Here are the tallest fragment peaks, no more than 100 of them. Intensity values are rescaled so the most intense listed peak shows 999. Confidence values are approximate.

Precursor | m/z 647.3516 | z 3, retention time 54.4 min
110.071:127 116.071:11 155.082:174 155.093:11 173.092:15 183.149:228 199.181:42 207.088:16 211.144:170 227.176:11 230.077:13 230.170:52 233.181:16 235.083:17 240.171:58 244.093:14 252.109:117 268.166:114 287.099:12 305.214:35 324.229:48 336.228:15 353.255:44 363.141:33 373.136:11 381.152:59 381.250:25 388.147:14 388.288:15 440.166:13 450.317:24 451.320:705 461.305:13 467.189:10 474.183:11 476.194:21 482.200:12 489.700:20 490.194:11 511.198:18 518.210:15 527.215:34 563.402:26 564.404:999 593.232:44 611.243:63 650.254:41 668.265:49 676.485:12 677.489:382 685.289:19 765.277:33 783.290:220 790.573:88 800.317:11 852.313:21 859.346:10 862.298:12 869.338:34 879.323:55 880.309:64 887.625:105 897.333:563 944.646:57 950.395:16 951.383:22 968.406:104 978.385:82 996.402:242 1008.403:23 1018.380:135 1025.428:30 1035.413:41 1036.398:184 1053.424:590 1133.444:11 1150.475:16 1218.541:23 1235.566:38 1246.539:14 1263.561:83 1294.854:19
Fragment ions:
451.320  y1 +K(+304.21)
564.404  y2 +I
677.489  y3 +I
790.573  y4 +L
887.625  y5 +P
944.646  y6 +G
252.109  b2 +HN
381.152  b3 +E
611.243  b5 +ET
668.265  b6 +G
783.290  b7 +D
897.333  b8 +N
996.402  b9 +V
1053.424  b10 +G
527.215  b10 2+
1150.475  b11 +P
1263.561  b12 +L
235.083  b2-NH3
363.141  b3-H2O
593.232  b5-H2O
650.254  b6-H2O
765.277  b7-H2O
879.323  b8-H2O
880.309  b8-NH3
440.166  b8-H2O 2+
978.385  b9-H2O
489.700  b9-H2O 2+
490.194  b9-NH3 2+
1035.413  b10-H2O
1036.398  b10-NH3
518.210  b10-H2O 2+
1133.444  b11-NH3
1246.539  b12-NH3
869.338  a8
968.406  a9
1025.428  a10
1235.566  a12
155.082  internal-GP
183.149  internal-PL-CO
199.181  internal-LI-CO
211.144  internal-PL
227.176  internal-LI
230.077  internal-DN
244.093  internal-NE
268.166  internal-GPL
287.099  internal-GDN
324.229  internal-PLI
373.136  internal-NEE
381.250  internal-GPLI
388.147  internal-TGDN
474.183  internal-NEET
110.071  imm H
305.214  tag ion
Potential peptides:
* HNEETGDNVGPLIIK(+304.21) [0.99]
Elemental formula: C78[13C]7H139N21[15N]2O28 | Precursor error: -0.3 ppm | Cleavages seen: 12 of 14 | Organism: Rattus norvegicus | Residues whose order the peaks leave open: H1-N2, E4-T5

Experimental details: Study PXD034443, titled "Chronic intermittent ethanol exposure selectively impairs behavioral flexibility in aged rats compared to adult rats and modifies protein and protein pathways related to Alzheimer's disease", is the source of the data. The specimen is from Rattus norvegicus. Sample conditions: material: hippocampus; time: young adult (8 weeks old at start); tmt mix: ethanol gavage and water gavage rats; fraction: 15. Cleaved with trypsin. The instrument used was Q Exactive HF.